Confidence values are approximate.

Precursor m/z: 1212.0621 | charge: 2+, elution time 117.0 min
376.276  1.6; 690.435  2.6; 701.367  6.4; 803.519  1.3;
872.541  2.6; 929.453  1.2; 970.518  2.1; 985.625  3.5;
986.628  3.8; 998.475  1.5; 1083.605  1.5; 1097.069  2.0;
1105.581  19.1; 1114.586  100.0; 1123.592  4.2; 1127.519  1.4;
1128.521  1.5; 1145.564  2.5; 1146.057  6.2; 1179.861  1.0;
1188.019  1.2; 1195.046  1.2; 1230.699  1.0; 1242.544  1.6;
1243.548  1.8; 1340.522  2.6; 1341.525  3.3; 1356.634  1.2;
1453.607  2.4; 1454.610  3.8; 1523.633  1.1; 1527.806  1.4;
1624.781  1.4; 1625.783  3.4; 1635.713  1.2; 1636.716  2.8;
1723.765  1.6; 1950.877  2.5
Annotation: y_1 = 376.28 | y_4 = 690.44 | b_4 = 701.37 | y_5 = 803.52 | y_6-H3PO4 = 872.54 | b_6 = 929.45 | y_6 = 970.52 | y_7-H3PO4 = 985.63 | y_7-H3PO4 M+1 = 986.63 | b_7-H3PO4 = 998.48 | y_7 = 1083.61 | b_8-H3PO4 = 1127.52 | b_8-H3PO4 M+1 = 1128.52 | b_9-H3PO4 = 1242.54 | b_9-H3PO4 M+1 = 1243.55 | b_9 = 1340.52 | b_9 M+1 = 1341.53 | b_10 = 1453.61 | b_10 M+1 = 1454.61 | y_12-H3PO4 = 1624.78 | b_12-H3PO4 = 1635.71 | y_14 = 1950.88
Best hit: [TMT6plex]-ENLDNNS[Phospho]EDIS[Phospho]LSNIK[TMT6plex]
Reliability: 99%
Modifications: a TMT 6/10/11-plex tag on the N-terminus, phosphorylation on S7, phosphorylation on S11 and a TMT 6/10/11-plex tag on K16
Mass error: +1.0 ppm
Explained intensity: 26%
From protein: SWIB/MDM2 domain-containing protein (PF3D7_0611400, C6KSV9)
Species: Plasmodium falciparum
Order not fixed by the main ion series: E1-N2, L3-D4, S7-D9, S13-I15

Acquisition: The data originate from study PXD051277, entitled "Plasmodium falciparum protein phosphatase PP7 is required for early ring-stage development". Material from Plasmodium falciparum 3D7 was analysed. Recorded for this sample: strain: 3D7 DiCre PP7-HA:loxP; material: schizonts (saponin-lysed parasite pellet); medium: RPMI 1640 with Albumax II in human erythrocytes; extract: SMOAC phosphopeptide enrichment, basic reversed-phase fractionation; tmt channels: vehicle (DMSO) vs rapamycin-induced PP7 disruption, 5 each; fraction: fraction 4. The peptides result from digestion with trypsin. Fragment spectra were generated by CID and measured on Orbitrap Eclipse.